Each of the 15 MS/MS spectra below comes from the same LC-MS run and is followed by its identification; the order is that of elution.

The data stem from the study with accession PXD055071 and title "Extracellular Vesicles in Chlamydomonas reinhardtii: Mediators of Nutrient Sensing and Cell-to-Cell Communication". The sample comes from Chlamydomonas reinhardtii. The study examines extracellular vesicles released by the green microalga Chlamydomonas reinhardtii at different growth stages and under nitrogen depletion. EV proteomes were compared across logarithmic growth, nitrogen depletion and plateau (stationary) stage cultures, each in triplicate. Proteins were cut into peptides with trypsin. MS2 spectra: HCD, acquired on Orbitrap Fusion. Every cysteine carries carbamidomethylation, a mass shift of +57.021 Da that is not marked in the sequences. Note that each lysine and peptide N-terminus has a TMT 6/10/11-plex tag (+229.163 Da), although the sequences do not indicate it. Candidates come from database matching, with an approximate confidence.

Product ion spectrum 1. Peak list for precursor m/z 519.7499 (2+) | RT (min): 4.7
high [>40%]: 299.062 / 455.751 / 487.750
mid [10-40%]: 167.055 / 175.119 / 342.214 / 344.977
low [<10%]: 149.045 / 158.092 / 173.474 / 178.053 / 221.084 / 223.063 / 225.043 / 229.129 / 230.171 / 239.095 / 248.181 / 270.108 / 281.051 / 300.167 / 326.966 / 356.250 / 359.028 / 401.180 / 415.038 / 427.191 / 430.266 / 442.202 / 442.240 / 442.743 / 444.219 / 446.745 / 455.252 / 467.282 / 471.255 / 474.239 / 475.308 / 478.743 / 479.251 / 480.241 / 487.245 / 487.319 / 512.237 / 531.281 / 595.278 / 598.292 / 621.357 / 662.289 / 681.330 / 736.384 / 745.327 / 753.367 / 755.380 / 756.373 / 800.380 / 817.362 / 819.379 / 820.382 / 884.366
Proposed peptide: M(+15.99)AM(+15.99)PGDR
Assignment confidence: 0.90
Neutral mass: 1037.485 Da
Marked peaks: 158.09 y1-NH3 | 175.12 y1 | 230.17 cleaved tag | 427.19 y4-NH3 | 444.22 y4 | 487.75 parent-CH4SO++ | 531.28 b3-CH4SO | 595.28 b3 | 598.29 y6-CH4SO | 662.29 y6 | 800.38 b6-CH4SO

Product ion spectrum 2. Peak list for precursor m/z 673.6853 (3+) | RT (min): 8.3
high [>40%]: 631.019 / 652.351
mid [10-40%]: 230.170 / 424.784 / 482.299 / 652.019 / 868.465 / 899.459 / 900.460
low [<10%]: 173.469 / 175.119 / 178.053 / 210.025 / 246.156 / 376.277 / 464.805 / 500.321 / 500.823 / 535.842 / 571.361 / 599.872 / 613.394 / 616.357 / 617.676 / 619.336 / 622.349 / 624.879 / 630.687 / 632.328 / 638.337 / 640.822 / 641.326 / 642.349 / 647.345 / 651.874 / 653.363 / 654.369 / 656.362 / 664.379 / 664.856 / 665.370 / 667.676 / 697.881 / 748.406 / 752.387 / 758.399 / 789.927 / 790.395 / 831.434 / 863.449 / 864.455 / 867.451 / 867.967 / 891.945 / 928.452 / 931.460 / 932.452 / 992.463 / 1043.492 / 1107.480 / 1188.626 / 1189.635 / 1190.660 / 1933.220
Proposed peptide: M(+15.99)M(+15.99)TSGATDDKDK
Assignment confidence: 0.90
Neutral mass: 2018.034 Da
Marked peaks: 230.17 cleaved tag | 246.16 y2++ | 376.28 y1 | 424.78 y3++ | 482.30 y4++ | 652.35 parent-CH4SO+++ | 654.37 y8++ | 667.68 parent-H2O+++ | 697.88 y9++ | 748.41 y10++ | 992.46 b8-CH4SO | 1107.48 b9-CH4SO

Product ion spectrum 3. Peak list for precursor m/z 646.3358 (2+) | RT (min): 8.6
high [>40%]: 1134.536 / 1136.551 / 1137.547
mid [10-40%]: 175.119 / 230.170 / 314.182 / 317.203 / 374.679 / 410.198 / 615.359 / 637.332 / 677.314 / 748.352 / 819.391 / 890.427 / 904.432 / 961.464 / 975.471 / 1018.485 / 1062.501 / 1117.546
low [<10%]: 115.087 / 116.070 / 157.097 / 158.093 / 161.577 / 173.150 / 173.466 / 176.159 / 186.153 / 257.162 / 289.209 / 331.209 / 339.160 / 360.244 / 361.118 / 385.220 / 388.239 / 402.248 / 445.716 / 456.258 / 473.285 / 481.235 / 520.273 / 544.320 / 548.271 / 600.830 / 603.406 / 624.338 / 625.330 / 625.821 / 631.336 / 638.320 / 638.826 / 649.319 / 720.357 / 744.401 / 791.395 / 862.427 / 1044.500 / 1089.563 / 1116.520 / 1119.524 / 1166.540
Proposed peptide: SACEAAAAGVR
Assignment confidence: 0.99
Neutral mass: 1290.657 Da
Marked peaks: 157.10 GV internal | 158.09 y1-NH3 | 175.12 y1 | 230.17 cleaved tag | 257.16 y2-NH3 | 289.21 a1 | 314.18 y3-NH3 | 317.20 b1 | 331.21 y3 | 360.24 a2 | 361.12 ACE internal | 385.22 y4-NH3 | 388.24 b2 | 402.25 y4 | 456.26 y5-NH3 | 473.29 y5 | 520.27 a3 | 544.32 y6 | 548.27 b3 | 615.36 y7 | 637.33 parent-H2O++ | 649.32 a4 | 677.31 b4 | 720.36 a5 | 744.40 y8 | 748.35 b5 | 791.40 a6 | 819.39 b6 | 862.43 a7 | 890.43 b7 | 904.43 y9 | 961.46 b8 | 975.47 y10 | 1018.49 b9 | 1089.56 a10 | 1117.55 b10

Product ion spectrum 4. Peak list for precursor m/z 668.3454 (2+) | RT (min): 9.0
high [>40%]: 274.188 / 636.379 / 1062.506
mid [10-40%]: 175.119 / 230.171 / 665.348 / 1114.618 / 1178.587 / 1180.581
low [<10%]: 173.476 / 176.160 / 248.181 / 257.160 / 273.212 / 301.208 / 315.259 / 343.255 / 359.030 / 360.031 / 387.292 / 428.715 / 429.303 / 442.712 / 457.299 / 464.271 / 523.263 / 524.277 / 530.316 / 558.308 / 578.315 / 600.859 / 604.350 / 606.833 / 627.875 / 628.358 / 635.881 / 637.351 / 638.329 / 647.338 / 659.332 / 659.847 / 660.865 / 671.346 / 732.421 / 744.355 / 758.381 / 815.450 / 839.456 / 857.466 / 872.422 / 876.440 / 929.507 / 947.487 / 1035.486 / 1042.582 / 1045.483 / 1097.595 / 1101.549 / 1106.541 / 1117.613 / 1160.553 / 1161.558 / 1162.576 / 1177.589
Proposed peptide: AYNSPNADVR
Assignment confidence: 0.99
Neutral mass: 1334.676 Da
Marked peaks: 175.12 y1 | 230.17 cleaved tag | 257.16 y2-NH3 | 273.21 a1 | 274.19 y2 | 301.21 b1 | 464.27 b2 | 578.32 b3 | 637.35 a4 | 647.34 b4-H2O | 665.35 b4 | 671.35 y6 | 758.38 y7 | 872.42 y8 | 876.44 b6 | 947.49 b7 | 1035.49 y9 | 1045.48 b8-NH3 | 1062.51 b8

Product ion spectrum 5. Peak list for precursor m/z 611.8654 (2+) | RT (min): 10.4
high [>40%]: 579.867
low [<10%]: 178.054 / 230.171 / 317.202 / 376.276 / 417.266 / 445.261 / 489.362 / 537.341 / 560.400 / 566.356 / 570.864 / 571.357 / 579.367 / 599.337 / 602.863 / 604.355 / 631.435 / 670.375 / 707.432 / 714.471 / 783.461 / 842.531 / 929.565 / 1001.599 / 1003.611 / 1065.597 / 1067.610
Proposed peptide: SQM(+15.99)AALK
Assignment confidence: 0.90
Neutral mass: 1221.716 Da
Marked peaks: 230.17 cleaved tag | 317.20 b1 | 376.28 y1 | 417.27 a2 | 445.26 b2 | 489.36 y2 | 560.40 y3 | 579.87 parent-CH4SO++ | 599.34 b4-CH4SO | 602.86 parent-H2O++ | 631.44 y4 | 670.38 b5-CH4SO | 714.47 y5-CH4SO | 783.46 b6-CH4SO | 842.53 y6-CH4SO

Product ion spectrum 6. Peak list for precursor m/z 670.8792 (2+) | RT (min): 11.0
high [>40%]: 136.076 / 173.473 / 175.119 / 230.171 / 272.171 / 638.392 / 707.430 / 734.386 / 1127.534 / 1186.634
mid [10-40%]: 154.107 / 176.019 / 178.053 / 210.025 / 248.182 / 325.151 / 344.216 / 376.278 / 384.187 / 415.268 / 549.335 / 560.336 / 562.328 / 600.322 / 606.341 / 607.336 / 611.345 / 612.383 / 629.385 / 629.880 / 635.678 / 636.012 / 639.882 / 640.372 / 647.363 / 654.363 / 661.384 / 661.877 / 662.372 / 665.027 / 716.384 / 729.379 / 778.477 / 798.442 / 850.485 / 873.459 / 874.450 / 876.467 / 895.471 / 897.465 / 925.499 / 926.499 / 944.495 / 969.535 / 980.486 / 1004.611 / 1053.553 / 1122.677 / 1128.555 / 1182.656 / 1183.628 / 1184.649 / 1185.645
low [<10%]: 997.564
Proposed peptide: NAQGEPVQIR
Assignment confidence: 0.99
Neutral mass: 1339.744 Da
Marked peaks: 175.12 y1 | 230.17 cleaved tag | 344.22 b1 | 600.32 b4 | 612.38 y5 | 661.88 parent-H2O++ | 662.37 parent-NH3++ | 729.38 b5 | 798.44 y7 | 925.50 b7 | 926.50 y8 | 1053.55 b8

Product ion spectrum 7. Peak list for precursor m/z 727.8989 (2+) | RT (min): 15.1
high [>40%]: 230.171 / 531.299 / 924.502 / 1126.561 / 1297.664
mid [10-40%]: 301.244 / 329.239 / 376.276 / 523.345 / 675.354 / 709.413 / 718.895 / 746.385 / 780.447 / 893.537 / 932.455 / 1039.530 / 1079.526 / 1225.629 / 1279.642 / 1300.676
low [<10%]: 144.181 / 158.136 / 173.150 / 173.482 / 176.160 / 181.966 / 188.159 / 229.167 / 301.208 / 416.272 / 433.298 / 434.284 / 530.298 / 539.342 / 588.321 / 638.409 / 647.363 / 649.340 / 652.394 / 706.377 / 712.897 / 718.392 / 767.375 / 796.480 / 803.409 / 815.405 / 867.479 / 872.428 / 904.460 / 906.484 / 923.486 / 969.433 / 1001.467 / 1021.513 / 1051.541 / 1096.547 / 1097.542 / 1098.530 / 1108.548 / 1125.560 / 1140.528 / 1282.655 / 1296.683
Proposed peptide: VSDGSAGEFK
Assignment confidence: 0.99
Neutral mass: 1453.783 Da
Marked peaks: 230.17 cleaved tag | 301.24 a1 | 329.24 b1 | 376.28 y1 | 416.27 b2 | 523.35 y2 | 531.30 b3 | 588.32 b4 | 652.39 y3 | 675.35 b5 | 709.41 y4 | 718.39 a6 | 718.90 parent-H2O++ | 746.39 b6 | 780.45 y5 | 803.41 b7 | 867.48 y6 | 904.46 a8 | 906.48 y7-H2O | 924.50 y7 | 932.46 b8 | 1021.51 y8-H2O | 1039.53 y8 | 1079.53 b9 | 1108.55 y9-H2O | 1126.56 y9

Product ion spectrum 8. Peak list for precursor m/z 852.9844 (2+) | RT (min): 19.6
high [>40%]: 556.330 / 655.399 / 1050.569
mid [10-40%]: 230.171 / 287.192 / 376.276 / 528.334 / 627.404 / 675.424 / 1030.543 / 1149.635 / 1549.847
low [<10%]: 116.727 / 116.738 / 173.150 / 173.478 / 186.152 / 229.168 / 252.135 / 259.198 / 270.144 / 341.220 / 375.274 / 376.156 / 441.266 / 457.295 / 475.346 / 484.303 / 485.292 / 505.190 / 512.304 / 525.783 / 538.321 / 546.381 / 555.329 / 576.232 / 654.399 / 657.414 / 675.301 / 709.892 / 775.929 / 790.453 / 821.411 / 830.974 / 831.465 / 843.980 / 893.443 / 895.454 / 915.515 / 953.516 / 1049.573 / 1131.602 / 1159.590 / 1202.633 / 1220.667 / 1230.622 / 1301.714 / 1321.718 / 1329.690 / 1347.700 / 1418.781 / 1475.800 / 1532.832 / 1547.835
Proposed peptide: GPTAVPYDEAVK
Assignment confidence: 0.99
Neutral mass: 1703.954 Da
Marked peaks: 230.17 cleaved tag | 252.14 PTA-H2O internal | 259.20 a1 | 270.14 PTA internal | 287.19 b1 | 376.28 y1 | 457.30 a3 | 475.35 y2 | 485.29 b3 | 505.19 PYDE internal | 525.78 y7++ | 528.33 a4 | 538.32 b4-H2O | 546.38 y3 | 556.33 b4 | 576.23 PYDEA internal | 627.40 a5 | 655.40 b5 | 657.41 y4-H2O | 675.30 PYDEAV internal | 675.42 y4 | 709.89 y11++ | 790.45 y5 | 843.98 parent-H2O++ | 915.52 b7 | 953.52 y6 | 1030.54 b8 | 1050.57 y7 | 1149.64 y8 | 1159.59 b9 | 1202.63 a10 | 1220.67 y9 | 1230.62 b10 | 1321.72 y10 | 1329.69 b11 | 1418.78 y11

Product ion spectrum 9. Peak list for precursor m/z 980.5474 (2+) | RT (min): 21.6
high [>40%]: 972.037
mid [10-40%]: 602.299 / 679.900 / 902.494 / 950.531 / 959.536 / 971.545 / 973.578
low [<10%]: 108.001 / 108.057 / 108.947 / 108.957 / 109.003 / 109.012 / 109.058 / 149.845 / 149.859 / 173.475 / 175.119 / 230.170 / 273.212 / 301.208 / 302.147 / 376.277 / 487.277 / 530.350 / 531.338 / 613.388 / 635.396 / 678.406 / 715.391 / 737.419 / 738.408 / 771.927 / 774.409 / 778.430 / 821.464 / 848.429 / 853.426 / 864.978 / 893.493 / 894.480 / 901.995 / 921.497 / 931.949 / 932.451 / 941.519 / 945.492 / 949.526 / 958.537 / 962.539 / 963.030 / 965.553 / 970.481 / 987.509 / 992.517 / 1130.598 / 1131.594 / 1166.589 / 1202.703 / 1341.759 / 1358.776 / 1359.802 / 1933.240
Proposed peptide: AGEDATGRPVVFIVSGR
Assignment confidence: 0.99
Neutral mass: 1959.080 Da
Marked peaks: 175.12 y1 | 230.17 cleaved tag | 273.21 a1 | 301.21 b1 | 302.15 y3-NH3 | 487.28 b3 | 602.30 b4 | 678.41 y6 | 679.90 y13++ | 715.39 b12++ | 737.42 y14++ | 771.93 b13++ | 821.46 b14++ | 864.98 b15++ | 893.49 b16++ | 970.48 b8-NH3 | 971.55 parent-H2O++ | 972.04 parent-NH3++ | 973.58 y9 | 987.51 b8 | 1166.59 b10-NH3 | 1341.76 y13-NH3 | 1358.78 y13

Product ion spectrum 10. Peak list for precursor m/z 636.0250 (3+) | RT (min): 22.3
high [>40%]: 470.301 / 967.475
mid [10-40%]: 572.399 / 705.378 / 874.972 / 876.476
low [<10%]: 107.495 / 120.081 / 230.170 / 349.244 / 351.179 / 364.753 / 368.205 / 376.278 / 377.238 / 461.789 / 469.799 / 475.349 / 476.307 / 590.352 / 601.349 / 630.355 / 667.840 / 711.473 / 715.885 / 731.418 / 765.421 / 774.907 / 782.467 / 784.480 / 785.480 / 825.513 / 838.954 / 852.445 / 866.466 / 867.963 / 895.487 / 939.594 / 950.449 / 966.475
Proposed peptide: FVNDFDPNRPVK
Assignment confidence: 0.99
Neutral mass: 1905.053 Da
Marked peaks: 120.08 imm. F | 230.17 cleaved tag | 349.24 a1 | 364.75 y4++ | 368.21 PNR internal | 376.28 y1 | 377.24 b1 | 461.79 y6-NH3++ | 470.30 y6++ | 475.35 y2 | 476.31 b2 | 572.40 y3 | 590.35 b3 | 601.35 y8++ | 630.36 parent-NH3+++ | 667.84 b9++ | 705.38 b4 | 711.47 y4-NH3 | 715.89 y10++ | 765.42 y11++ | 825.51 y5-NH3 | 852.45 b5 | 939.59 y6 | 950.45 b6-NH3 | 967.48 b6

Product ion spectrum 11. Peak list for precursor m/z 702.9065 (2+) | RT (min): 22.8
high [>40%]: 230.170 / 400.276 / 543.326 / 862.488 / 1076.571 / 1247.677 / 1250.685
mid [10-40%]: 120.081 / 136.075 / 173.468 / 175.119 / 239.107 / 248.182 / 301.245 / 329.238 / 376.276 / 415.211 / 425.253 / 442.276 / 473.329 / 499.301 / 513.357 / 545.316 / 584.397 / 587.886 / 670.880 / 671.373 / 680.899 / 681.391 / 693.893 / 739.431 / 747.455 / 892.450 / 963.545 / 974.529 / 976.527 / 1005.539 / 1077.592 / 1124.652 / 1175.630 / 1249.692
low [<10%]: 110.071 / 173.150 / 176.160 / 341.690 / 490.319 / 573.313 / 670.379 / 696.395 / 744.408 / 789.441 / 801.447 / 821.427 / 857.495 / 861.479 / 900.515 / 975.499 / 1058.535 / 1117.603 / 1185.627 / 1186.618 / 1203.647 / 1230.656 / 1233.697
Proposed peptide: VALAYDTPGLR
Assignment confidence: 0.99
Neutral mass: 1403.798 Da
Marked peaks: 136.08 imm. Y | 175.12 y1 | 230.17 cleaved tag | 301.25 a1 | 329.24 b1 | 400.28 b2 | 425.25 y4-NH3 | 442.28 y4 | 513.36 b3 | 543.33 y5 | 584.40 b4 | 693.89 parent-H2O++ | 747.46 b5 | 821.43 y7 | 862.49 b6 | 892.45 y8 | 963.55 b7 | 1005.54 y9 | 1076.57 y10 | 1117.60 b9

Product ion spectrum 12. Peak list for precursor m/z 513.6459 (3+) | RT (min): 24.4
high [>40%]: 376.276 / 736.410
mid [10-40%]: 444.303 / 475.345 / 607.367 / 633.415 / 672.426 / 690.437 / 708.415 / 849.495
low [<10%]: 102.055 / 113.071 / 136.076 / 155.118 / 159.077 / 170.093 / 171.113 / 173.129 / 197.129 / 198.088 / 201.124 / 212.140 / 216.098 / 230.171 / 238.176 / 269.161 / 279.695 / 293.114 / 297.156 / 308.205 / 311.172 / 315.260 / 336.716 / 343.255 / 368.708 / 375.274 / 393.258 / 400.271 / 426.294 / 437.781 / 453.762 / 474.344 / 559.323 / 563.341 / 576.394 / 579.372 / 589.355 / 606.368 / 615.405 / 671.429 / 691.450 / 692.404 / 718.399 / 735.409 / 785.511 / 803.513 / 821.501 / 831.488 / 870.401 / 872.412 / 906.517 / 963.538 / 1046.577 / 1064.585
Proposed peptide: LTYELGGTVK
Assignment confidence: 0.99
Neutral mass: 1537.916 Da
Marked peaks: 102.06 imm. E | 136.08 imm. Y | 159.08 GT internal | 171.11 LG internal | 173.13 TV-CO internal | 198.09 GGT-H2O internal | 201.12 TV internal | 216.10 GGT internal | 230.17 cleaved tag | 238.18 y2++ | 279.70 y3-H2O++ | 293.11 YE internal | 308.21 y4-H2O++ | 315.26 a1 | 336.72 y5-H2O++ | 343.26 b1 | 376.28 y1 | 393.26 y6-H2O++ | 426.29 b2-H2O | 444.30 b2 | 475.35 y2 | 576.39 y3 | 579.37 a3 | 589.36 b3-H2O | 607.37 b3 | 615.41 y4-H2O | 633.42 y4 | 672.43 y5-H2O | 690.44 y5 | 708.42 a4 | 718.40 b4-H2O | 736.41 b4 | 785.51 y6-H2O | 821.50 a5 | 831.49 b5-H2O | 849.50 b5 | 906.52 b6 | 963.54 b7 | 1046.58 b8-H2O | 1064.59 b8

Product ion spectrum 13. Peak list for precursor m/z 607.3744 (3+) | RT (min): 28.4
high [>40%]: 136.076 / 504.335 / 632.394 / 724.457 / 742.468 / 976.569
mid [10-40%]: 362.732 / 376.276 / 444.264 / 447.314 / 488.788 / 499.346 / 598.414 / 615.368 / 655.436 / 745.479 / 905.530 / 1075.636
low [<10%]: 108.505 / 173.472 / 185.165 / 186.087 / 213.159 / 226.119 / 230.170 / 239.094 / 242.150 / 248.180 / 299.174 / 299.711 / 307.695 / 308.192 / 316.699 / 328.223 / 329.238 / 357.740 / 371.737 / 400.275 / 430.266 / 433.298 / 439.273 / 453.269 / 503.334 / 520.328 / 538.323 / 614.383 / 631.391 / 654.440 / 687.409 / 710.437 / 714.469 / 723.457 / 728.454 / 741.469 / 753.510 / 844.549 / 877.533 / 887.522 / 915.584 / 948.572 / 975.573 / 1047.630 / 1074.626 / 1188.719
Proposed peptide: VAVVGSYAVLQGAK
Assignment confidence: 0.99
Neutral mass: 1819.101 Da
Marked peaks: 136.08 imm. Y | 185.17 VL-CO internal | 186.09 QG internal | 213.16 VL internal | 230.17 cleaved tag | 242.15 LQ internal | 299.17 LQG internal | 316.70 y4++ | 329.24 b1 | 376.28 y1 | 400.28 b2 | 447.31 y2 | 499.35 b3 | 504.34 y3 | 598.41 b4 | 614.38 y4-H2O | 615.37 y4-NH3 | 632.39 y4 | 655.44 b5 | 714.47 a6 | 724.46 b6-H2O | 728.45 y5-NH3 | 742.47 b6 | 745.48 y5 | 844.55 y6 | 877.53 a7 | 887.52 b7-H2O | 905.53 b7 | 915.58 y7 | 948.57 a8 | 976.57 b8 | 1075.64 b9 | 1188.72 b10

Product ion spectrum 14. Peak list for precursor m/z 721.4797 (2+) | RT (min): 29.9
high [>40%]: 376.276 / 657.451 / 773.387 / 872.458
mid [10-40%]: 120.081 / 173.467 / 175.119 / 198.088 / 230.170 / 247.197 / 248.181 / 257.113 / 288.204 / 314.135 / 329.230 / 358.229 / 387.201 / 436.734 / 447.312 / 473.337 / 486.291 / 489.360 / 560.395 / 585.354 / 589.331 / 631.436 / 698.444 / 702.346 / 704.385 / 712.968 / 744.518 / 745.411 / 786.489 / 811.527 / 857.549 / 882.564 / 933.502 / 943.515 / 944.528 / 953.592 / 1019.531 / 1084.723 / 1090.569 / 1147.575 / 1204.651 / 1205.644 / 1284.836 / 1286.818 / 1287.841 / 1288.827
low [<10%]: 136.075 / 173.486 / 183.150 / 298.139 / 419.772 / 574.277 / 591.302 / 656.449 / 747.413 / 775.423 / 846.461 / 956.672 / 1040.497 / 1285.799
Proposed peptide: QQVLLAALK
Assignment confidence: 0.99
Neutral mass: 1440.945 Da
Marked peaks: 230.17 cleaved tag | 358.23 b1 | 376.28 y1 | 486.29 b2 | 489.36 y2 | 560.40 y3 | 585.35 b3 | 631.44 y4 | 698.44 b4 | 712.97 parent-NH3++ | 744.52 y5 | 811.53 b5 | 882.56 b6 | 953.59 b7 | 956.67 y7 | 1084.72 y8

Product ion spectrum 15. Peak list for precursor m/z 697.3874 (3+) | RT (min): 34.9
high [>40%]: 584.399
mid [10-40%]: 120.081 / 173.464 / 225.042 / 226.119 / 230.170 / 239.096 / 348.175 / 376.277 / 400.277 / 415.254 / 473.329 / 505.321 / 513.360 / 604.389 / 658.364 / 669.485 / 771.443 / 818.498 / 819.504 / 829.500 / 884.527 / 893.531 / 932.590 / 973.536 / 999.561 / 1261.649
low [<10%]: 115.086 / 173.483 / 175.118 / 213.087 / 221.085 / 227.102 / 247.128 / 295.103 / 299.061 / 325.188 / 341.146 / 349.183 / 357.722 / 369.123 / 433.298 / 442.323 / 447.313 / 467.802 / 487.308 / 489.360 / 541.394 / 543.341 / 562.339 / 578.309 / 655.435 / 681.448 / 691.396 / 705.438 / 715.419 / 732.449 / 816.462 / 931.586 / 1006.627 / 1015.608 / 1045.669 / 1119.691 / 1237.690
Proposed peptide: EALDLLDFDPQVEK
Assignment confidence: 0.99
Neutral mass: 2089.140 Da
Marked peaks: 120.08 imm. F | 230.17 cleaved tag | 325.19 PQV internal | 341.15 DPQ internal | 357.72 y4-H2O++ | 376.28 y1 | 415.25 y5++ | 487.31 y2-H2O | 505.32 y2 | 543.34 b3 | 604.39 y3 | 658.36 b4 | 715.42 y4-NH3 | 732.45 y4 | 771.44 b5 | 829.50 y5 | 884.53 b6 | 999.56 b7 | 1261.65 b9